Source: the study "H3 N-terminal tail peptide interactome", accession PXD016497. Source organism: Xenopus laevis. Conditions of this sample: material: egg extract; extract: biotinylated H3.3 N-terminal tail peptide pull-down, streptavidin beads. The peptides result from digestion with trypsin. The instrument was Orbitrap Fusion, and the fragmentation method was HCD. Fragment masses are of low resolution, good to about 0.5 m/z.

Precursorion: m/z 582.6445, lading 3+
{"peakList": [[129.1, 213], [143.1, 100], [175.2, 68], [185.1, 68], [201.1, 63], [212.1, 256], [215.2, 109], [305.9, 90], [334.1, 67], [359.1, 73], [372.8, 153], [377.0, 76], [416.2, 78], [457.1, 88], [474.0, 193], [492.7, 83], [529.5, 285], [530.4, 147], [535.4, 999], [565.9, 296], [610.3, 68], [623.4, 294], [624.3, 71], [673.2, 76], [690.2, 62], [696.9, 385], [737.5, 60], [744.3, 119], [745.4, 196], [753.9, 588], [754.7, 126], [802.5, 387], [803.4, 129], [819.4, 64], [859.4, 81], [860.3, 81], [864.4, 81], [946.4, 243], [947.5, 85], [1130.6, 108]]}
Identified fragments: 129.1 y1-18; 143.1 b2; 212.1 a3; 372.8 y6^2+; 416.2 y3; 474.0 y8^2+; 492.7 b10-18^2+; 535.4 y14^3+; 565.9 y10^2+; 623.4 y11^2+; 673.2 y5; 696.9 y12^2+; 744.3 y6; 745.4 y13-17^2+ or y13-18^2+; 753.9 y13^2+; 802.5 y14^2+; 859.4 y7; 946.4 y8; 947.5 y8 isotope; 1130.6 y10
First choice: AAPNFDALSDAEKLRK
Reliability: very high
Modified residues: none
Molecular formula: C76H124N22O25
Matched intensity: 72%
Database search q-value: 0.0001
Precursor neutral mass: 1744.912 Da